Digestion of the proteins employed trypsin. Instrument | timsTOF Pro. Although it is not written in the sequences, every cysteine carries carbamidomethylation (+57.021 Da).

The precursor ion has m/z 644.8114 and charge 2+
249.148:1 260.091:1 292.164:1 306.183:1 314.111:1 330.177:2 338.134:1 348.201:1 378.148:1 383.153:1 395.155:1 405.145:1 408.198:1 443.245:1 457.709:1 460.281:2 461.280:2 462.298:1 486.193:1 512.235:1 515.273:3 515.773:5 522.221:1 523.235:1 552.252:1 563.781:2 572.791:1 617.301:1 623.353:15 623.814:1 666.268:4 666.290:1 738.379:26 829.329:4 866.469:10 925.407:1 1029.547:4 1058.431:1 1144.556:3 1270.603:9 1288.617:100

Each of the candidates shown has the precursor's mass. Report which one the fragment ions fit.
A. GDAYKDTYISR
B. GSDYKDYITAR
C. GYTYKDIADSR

B, sequence GSDYKDYITAR.

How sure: very high, 99%
Peak annotations: b3 260.091; y3-NH3 330.177; b4-H2O 405.145; y4 460.281; y8 2+ 515.273; internal-DYKD 522.221; y9-H2O 2+ 563.781; y9 2+ 572.791; y5 623.353; b6 666.268; y6 738.379; b7 829.329; y7 866.469; b8-NH3 925.407; y8 1029.547; y9 1144.556; precursor 1288.617